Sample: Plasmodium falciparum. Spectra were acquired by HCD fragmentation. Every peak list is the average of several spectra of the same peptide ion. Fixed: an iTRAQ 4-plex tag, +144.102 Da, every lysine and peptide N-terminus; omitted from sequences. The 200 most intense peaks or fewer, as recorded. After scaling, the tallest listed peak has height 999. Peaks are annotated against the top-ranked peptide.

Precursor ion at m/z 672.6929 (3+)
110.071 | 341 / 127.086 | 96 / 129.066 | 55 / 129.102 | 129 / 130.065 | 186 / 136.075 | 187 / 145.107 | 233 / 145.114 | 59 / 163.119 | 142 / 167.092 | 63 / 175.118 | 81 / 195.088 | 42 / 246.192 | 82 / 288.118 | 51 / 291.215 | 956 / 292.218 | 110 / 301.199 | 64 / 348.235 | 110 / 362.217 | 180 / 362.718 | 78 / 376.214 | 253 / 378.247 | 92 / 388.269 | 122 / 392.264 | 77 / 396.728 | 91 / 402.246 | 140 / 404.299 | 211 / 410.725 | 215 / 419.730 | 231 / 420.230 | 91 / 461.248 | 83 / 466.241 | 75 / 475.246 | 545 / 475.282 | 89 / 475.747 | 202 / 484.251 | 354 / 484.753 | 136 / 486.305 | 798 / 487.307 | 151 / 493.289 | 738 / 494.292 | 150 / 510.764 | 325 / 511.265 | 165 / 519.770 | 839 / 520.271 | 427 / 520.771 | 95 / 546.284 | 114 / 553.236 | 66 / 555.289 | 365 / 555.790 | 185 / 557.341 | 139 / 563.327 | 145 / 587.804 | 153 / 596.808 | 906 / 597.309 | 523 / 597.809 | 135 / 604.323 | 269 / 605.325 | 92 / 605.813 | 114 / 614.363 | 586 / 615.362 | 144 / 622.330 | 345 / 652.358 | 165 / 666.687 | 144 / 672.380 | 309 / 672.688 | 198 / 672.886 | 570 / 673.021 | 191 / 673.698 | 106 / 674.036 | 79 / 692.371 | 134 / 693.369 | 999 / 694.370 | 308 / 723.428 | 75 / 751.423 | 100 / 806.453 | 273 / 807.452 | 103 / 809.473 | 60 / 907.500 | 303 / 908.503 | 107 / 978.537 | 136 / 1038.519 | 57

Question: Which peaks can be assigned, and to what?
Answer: 110.071 Imm-H, 129.066 internal AG, 145.107 tag ion, 167.092 internal GH-CO, 195.088 internal GH, 288.118 internal SEA, 291.215 y1, 292.218 y1 isotope, 376.214 b6++, 410.725 b7-H2O++, 419.730 b7++, 420.230 b7++ isotope, 475.246 b8-H2O++, 475.282 y2-H2O, 475.747 b8-H2O++ isotope, 484.251 b8++, 484.753 b8++ isotope, 486.305 b3, 487.307 b3 isotope, 493.289 y2, 494.292 y2 isotope, 510.764 b9-H2O++, 511.265 b9-H2O++ isotope, 519.770 b9++, 520.271 b9++ isotope, 520.771 b9++ 2nd isotope, 546.284 b10-H2O++, 555.289 b10++, 555.790 b10++ isotope, 557.341 b4, 596.808 b11-H2O++, 597.309 b11-H2O++ isotope, 597.809 b11-H2O++ 2nd isotope, 604.323 y3-H2O, 605.325 y3-H2O isotope, 605.813 b11++, 614.363 b5, 615.362 b5 isotope, 622.330 y3, 666.687 prec-H2O+++, 672.688 prec+++, 673.021 prec+++ isotope, 693.369 y4, 694.370 y4 isotope, 723.428 a6, 751.423 b6, 806.453 y5, 807.452 y5 isotope, 907.500 y6, 908.503 y6 isotope, 978.537 y7

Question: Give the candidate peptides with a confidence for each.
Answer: LIDAGHSEAATIAEW[+15.9949]K 99%

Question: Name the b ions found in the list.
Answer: b3, b4, b5, b6, b7, b8, b9, b10 and b11.

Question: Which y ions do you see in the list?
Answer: y1, y2, y3, y4, y5, y6 and y7.

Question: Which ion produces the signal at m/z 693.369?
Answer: The ion at m/z 693.369 is y4, corresponding to the last 4 residues (AEWK), charge 1+.